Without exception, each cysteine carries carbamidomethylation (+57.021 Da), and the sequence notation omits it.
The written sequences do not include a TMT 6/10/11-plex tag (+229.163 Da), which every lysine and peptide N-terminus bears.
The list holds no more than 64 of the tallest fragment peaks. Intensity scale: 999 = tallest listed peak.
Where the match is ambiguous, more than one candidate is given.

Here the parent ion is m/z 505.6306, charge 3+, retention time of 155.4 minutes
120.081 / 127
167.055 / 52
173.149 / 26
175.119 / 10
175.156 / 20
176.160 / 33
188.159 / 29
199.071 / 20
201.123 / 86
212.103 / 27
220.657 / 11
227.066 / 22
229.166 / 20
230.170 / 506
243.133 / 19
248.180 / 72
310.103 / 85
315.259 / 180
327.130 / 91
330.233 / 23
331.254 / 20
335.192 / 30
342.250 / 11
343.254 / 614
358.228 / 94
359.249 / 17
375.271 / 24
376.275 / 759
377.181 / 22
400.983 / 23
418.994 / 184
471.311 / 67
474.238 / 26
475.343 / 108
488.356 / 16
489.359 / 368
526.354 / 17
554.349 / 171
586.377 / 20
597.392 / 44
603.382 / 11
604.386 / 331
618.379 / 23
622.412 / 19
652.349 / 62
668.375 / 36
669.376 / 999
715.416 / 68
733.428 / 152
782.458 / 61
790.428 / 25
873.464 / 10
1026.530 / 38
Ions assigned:
376.28 → y1
489.36 → y2
604.39 → y3
733.43 → y4
343.25 → b1
554.35 → b3
669.38 → b4
782.46 → b5
1026.53 → b7
359.25 → y1-NH3
586.38 → y3-H2O
715.42 → y4-H2O
652.35 → b4-NH3
315.26 → a1
526.35 → a3
212.10 → PN internal
243.13 → LE internal
327.13 → PND internal
230.17 → whole tag
Rank 1: LPNDLEDLK 0.99
Mods: only the fixed ones; Molecular formula: C62[13C]8H117N13[15N]2O21; Calculated mass: 1513.8758 Da; Explained intensity: 76%; Bond coverage: 7 of 8; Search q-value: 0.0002; Protein match: Laminin subunit alpha-3 (LAMA3, Q16787); Protein positions: 2403-2411; Organism: Homo sapiens; Neutral mass: 1513.870 Da

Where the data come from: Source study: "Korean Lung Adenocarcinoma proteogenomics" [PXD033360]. Taxonomy: Homo sapiens. Experimental condition: material: lung tissue; clinical group: never-smoker lung adenocarcinoma without EGFR or ALK alteration; extract: tryptic peptides, high-pH reversed-phase fraction, global proteome; fraction: 16. Proteolysis was carried out with trypsin. The spectra come from Q Exactive, and fragmentation was by HCD.